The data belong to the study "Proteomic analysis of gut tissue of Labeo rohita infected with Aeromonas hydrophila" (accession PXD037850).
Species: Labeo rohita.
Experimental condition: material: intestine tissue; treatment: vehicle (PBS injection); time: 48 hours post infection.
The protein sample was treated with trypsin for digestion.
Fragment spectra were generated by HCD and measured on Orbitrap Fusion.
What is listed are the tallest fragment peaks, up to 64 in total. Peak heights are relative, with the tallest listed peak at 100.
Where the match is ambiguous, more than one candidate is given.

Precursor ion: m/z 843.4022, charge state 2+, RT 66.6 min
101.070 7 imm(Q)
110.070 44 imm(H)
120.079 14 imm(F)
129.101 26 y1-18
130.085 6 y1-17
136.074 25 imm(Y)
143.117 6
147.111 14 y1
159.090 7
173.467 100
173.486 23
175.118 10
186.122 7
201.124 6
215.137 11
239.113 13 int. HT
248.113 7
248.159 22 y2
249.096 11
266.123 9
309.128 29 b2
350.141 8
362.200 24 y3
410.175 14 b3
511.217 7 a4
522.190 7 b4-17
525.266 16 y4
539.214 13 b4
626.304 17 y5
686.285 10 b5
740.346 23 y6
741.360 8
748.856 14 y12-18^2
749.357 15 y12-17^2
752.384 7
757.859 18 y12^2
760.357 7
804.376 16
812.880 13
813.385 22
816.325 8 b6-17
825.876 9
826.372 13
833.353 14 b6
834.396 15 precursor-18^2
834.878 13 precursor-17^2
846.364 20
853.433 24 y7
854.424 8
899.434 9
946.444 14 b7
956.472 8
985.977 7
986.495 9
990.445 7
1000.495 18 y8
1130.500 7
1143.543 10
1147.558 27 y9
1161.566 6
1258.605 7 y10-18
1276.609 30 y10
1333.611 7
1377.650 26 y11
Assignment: [Carbamyl]-QHTEFFLNTYNTK
Posterior probability: 90%
Modifications: carbamylation on the N-terminus
Formula: C76H108N20O24
Precursor mass error: +3.1 ppm
Explained intensity: 59%
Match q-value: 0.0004
Taxon: Labeo rohita